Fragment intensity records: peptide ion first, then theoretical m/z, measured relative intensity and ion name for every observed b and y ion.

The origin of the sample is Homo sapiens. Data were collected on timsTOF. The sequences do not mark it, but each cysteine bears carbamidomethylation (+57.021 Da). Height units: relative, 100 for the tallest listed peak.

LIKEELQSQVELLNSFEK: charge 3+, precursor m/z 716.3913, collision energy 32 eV
mz[227.18] = 26.0 b2
mz[276.16] = 18.3 y2
mz[355.27] = 25.3 b3
mz[369.20] = 9.9 y6(2+)
mz[423.22] = 34.4 y3
mz[425.74] = 42.8 y7(2+)
mz[427.75] = 48.3 b7(2+)
mz[471.27] = 60.4 b8(2+)
mz[484.31] = 30.4 b4
mz[490.26] = 24.5 y8(2+)
mz[510.26] = 23.1 y4
mz[535.30] = 60.8 b9(2+)
mz[539.79] = 71.8 y9(2+)
mz[584.83] = 23.4 b10(2+)
mz[603.82] = 39.6 y10(2+)
mz[613.36] = 21.6 b5
mz[624.30] = 34.1 y5
mz[647.34] = 41.4 y11(2+)
mz[649.35] = 51.3 b11(2+)
mz[705.90] = 32.2 b12(2+)
mz[711.37] = 58.6 y12(2+)
mz[726.44] = 44.7 b6
mz[737.38] = 60.8 y6
mz[767.91] = 36.6 y13(2+)
mz[819.46] = 42.1 b14(2+)
mz[850.47] = 71.4 y7
mz[854.50] = 43.6 b7
mz[941.53] = 29.7 b8
mz[961.00] = 42.5 y16(2+)
mz[979.51] = 52.7 y8
mz[1017.54] = 27.5 y17(2+)
mz[1069.59] = 17.6 b9
mz[1078.58] = 100.0 y9
mz[1168.66] = 18.3 b10
mz[1206.64] = 45.0 y10
mz[1293.67] = 15.0 y11
mz[1297.70] = 24.2 b11

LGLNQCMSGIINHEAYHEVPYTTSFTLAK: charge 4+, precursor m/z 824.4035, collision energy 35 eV
mz[218.15] = 45.6 y2
mz[398.24] = 20.6 b4
mz[434.74] = 48.1 y8(2+)
mz[526.30] = 31.9 b5
mz[564.80] = 88.1 y10(2+)
mz[614.33] = 55.6 y11(2+)
mz[666.38] = 45.0 y6
mz[686.33] = 39.4 b6
mz[719.85] = 27.5 b13(2+)
mz[747.39] = 53.1 y13(2+)
mz[767.43] = 50.0 y7
mz[784.37] = 56.2 b14(2+)
mz[819.89] = 75.6 b15(2+)
mz[864.44] = 40.0 y15(2+)
mz[868.48] = 35.6 y8
mz[961.42] = 23.8 b9
mz[969.95] = 55.6 b17(2+)
mz[997.49] = 38.1 y17(2+)
mz[1031.54] = 32.5 y9
mz[1034.47] = 61.2 b18(2+)
mz[1054.51] = 31.2 y18(2+)
mz[1074.51] = 33.7 b10
mz[1084.01] = 100.0 b19(2+)
mz[1128.59] = 53.1 y10
mz[1132.53] = 80.0 b20(2+)
mz[1239.62] = 59.4 y22(2+)
mz[1358.63] = 23.8 b24(2+)

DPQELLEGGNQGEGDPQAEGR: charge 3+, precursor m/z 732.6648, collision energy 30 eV
mz[361.18] = 65.5 y3
mz[432.22] = 70.6 y4
mz[470.19] = 63.9 b4
mz[508.23] = 94.1 y10(2+)
mz[560.28] = 68.1 y5
mz[583.27] = 78.2 b5
mz[657.33] = 99.2 y6
mz[696.36] = 45.4 b6
mz[807.36] = 47.1 y16(2+)
mz[825.40] = 21.0 b7
mz[829.38] = 45.4 y8
mz[882.42] = 46.2 b8
mz[939.44] = 35.3 b9
mz[958.42] = 40.3 y9
mz[1015.44] = 100.0 y10
mz[1314.57] = 32.8 y13
mz[1367.61] = 44.5 b13
mz[1371.59] = 24.4 y14

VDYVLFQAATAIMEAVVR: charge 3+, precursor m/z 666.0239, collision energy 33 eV
mz[222.65] = 16.8 y4(2+)
mz[373.26] = 82.4 y3
mz[378.17] = 52.0 b3
mz[477.23] = 26.4 b4
mz[530.79] = 15.2 y10(2+)
mz[573.34] = 56.8 y5
mz[704.38] = 76.0 y6
mz[865.45] = 64.0 b7
mz[888.50] = 56.0 y8
mz[891.48] = 100.0 y16(2+)
mz[989.54] = 33.6 y9
mz[1007.52] = 38.4 b9
mz[1259.68] = 20.8 y12

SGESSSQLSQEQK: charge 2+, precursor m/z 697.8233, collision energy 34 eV
mz[274.10] = 27.6 b3
mz[275.17] = 35.2 y2
mz[361.14] = 55.8 b4
mz[404.21] = 55.3 y3
mz[448.17] = 25.1 b5
mz[532.27] = 33.2 y4
mz[535.20] = 38.2 b6
mz[619.30] = 37.7 y5
mz[663.26] = 72.9 b7
mz[732.39] = 100.0 y6
mz[776.34] = 43.2 b8
mz[860.45] = 36.2 y7
mz[863.37] = 22.1 b9
mz[947.48] = 33.7 y8
mz[991.43] = 29.2 b10
mz[1034.51] = 33.2 y9
mz[1120.48] = 27.6 b11
mz[1121.54] = 19.6 y10

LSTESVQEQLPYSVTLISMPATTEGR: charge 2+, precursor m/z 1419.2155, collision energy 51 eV
mz[731.37] = 100.0 y7
mz[745.37] = 74.3 b7
mz[862.41] = 49.5 y8
mz[949.44] = 32.1 y9
mz[1002.47] = 69.7 b9
mz[1062.52] = 22.9 y10
mz[1115.56] = 35.8 b10
mz[1462.71] = 77.1 b13
mz[1561.77] = 37.6 b14

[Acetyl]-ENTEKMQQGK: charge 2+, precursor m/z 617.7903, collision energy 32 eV
mz[286.10] = 64.5 b2
mz[387.15] = 100.0 b3
mz[516.19] = 56.8 b4
mz[591.29] = 27.7 y5
mz[719.39] = 59.4 y6
mz[848.43] = 33.5 y7
mz[949.48] = 31.0 y8
mz[1088.47] = 36.8 b9

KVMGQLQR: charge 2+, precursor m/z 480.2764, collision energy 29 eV
mz[303.18] = 20.3 y2
mz[416.23] = 9.3 b4
mz[416.26] = 15.0 y3
mz[544.32] = 27.1 y4
mz[601.34] = 11.9 y5
mz[657.38] = 20.1 b6
mz[732.38] = 100.0 y6
mz[785.43] = 29.1 b7
mz[831.45] = 71.2 y7

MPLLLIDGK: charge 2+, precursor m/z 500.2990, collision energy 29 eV
mz[204.13] = 52.3 y2
mz[319.16] = 37.1 y3
mz[342.18] = 29.4 b3
mz[432.25] = 81.2 y4
mz[455.27] = 37.6 b4
mz[545.33] = 80.0 y5
mz[568.35] = 39.4 b5
mz[658.41] = 100.0 y6
mz[681.44] = 46.5 b6
mz[771.50] = 80.0 y7
mz[796.46] = 62.9 b7
mz[868.55] = 55.3 y8